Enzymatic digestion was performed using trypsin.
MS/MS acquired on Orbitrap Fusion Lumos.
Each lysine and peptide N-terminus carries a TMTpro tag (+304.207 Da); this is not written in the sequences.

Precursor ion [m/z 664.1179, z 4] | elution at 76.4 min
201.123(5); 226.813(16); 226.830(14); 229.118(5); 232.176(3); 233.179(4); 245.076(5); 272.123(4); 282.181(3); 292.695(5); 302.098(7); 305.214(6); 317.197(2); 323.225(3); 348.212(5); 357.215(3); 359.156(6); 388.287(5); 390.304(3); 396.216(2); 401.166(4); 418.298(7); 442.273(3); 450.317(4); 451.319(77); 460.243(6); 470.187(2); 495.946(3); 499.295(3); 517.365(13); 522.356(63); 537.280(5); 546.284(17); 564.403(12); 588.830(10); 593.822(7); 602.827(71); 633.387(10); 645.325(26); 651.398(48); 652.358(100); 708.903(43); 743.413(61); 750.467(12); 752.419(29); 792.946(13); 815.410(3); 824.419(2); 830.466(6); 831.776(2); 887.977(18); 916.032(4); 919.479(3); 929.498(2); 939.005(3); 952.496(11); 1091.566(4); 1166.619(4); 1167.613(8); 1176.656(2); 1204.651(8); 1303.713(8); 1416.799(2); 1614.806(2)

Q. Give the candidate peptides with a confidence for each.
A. DRVEDATLVLSVGDEVEAK
Reliability: near certain, 99%

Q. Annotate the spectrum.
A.
201.12,internal LS
229.12,internal VE
245.08,internal ED
272.12,internal VGD
302.10,internal GDE
305.21,cleaved tag
317.20,y3-H2O++
357.22,internal LSVG
359.16,internal SVGD
401.17,internal VGDE
451.32,y1
460.24,b5++
522.36,y2
537.28,b7-H2O++
546.28,b7++
593.82,b8-H2O++
602.83,b8++
633.39,y3-H2O
651.40,y3
652.36,b9++
708.90,b10++
743.41,b11-H2O++
750.47,y4
752.42,b11++
792.95,b12-H2O++
830.47,b13++
887.98,b14++
919.48,b5
952.50,b15++
1091.57,b7
1176.66,a8
1204.65,b8
1303.71,b9
1416.80,b10

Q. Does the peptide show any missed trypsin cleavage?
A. Missed cleavage count: 1; located after R2.

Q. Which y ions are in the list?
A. y1, y2, y3 and y4.